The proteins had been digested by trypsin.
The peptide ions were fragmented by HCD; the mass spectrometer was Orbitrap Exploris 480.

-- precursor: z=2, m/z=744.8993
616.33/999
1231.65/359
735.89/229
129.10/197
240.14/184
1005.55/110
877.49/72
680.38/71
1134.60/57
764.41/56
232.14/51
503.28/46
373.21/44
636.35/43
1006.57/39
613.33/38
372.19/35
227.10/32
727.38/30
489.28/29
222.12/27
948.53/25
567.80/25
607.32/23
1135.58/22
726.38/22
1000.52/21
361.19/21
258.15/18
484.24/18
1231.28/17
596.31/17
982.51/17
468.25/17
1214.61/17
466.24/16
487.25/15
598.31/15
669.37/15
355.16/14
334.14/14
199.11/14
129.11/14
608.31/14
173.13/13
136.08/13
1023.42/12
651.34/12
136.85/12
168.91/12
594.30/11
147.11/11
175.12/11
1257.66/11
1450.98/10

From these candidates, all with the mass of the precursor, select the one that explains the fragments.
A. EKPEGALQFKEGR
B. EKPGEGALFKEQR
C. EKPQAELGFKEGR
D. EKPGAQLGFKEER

Choose A, EKPEGALQFKEGR. Totals of matched b and y ions: 19 for A, 8 for B, 14 for C and 7 for D.

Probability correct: 99%
Annotation: 129.11 R immonium | 175.12 y1 | 199.11 internal-PE-CO | 227.10 internal-PE | 232.14 y2 | 240.14 b2-H2O | 258.15 b2 | 361.19 y3 | 466.24 b4-H2O | 468.25 internal-PEGAL | 484.24 b4 | 489.28 y4 | 503.28 y9++ | 567.80 y10++ | 596.31 internal-PEGALQ | 607.32 y11-H2O++ | 616.33 y11++ | 636.35 y5 | 680.38 y12++ | 735.89 p-H2O++ | 764.41 y6 | 877.49 y7 | 948.53 y8 | 982.51 b9-H2O | 1000.52 b9 | 1005.55 y9 | 1134.60 y10 | 1214.61 y11-NH3 | 1231.65 y11 | 1257.66 b11